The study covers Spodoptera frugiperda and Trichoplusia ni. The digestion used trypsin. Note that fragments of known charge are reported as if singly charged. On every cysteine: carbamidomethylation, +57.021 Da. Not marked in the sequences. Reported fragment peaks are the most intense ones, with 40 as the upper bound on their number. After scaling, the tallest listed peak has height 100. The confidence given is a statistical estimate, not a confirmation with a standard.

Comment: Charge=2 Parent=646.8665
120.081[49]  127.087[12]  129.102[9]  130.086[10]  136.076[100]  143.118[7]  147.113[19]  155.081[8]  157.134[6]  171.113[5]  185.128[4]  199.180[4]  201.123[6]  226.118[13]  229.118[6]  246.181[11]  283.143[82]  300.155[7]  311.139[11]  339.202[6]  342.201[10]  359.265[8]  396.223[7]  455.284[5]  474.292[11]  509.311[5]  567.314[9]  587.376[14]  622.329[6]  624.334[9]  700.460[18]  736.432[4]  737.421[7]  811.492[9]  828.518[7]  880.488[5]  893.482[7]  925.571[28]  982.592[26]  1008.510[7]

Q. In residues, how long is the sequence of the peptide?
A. A total of 11 residues.

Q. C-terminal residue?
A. That is lysine (K).

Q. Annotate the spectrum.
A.
136.076	immonium Y
283.143	a2
120.081	immonium F
925.571	y8
982.592	y9
147.113	y1
700.460	y6
587.376	y5
226.118	internal PQ
127.087	internal GP-CO
474.292	y4
246.181	y2
311.139	b2
130.086	y1-NH3
342.201	internal LLD
811.492	y7-NH3
567.314	internal PQLLD
129.102	y1-H2O
359.265	y3
155.081	internal GP
828.518	y7
396.223	internal GPQL
229.118	internal LD
339.202	internal PQL
201.123	internal LD-CO
455.284	internal LLDI

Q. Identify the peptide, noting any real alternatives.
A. YFGPQLLDIVK
Probability correct: 0.99

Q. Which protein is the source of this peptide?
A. DNA-directed RNA polymerase II subunit RPB7 (LOC118275870, A0A2H1V319, Spodoptera frugiperda), residues 17 to 27.

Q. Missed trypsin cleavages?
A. Missed sites: 0.

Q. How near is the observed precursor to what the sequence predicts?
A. Expected m/z 646.8661; deviation +0.6 ppm.